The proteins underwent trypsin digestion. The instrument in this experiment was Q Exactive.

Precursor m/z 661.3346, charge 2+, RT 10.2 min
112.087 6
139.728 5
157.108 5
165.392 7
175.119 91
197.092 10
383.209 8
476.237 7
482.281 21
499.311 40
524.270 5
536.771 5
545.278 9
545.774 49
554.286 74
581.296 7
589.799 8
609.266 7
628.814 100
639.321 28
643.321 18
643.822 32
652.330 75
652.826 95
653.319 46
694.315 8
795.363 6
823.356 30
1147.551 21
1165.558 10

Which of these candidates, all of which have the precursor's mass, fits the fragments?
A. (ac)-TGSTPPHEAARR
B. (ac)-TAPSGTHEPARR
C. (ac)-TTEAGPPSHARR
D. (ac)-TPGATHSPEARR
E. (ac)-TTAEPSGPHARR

The answer is (ac)-TAPSGTHEPARR, option B. b and y ions matched in the spectrum: 3 for A, 8 for B, 3 for C, 4 for D and 3 for E.

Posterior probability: 0.99
Identified fragments:
175.119 y1
499.311 y4
383.209 y6^2+
554.286 y10^2+
589.799 y11^2+
694.315 b7
823.356 b8
1147.551 b11
157.108 y1-H2O
482.281 y4-NH3
545.278 y10-H2O^2+
545.774 y10-NH3^2+
581.296 y11-NH3^2+
197.092 b2-H2O
795.363 a8
652.330 precursor-H2O^2+
652.826 precursor-NH3^2+
609.266 int PSGTHE
112.087 immonium R-NH3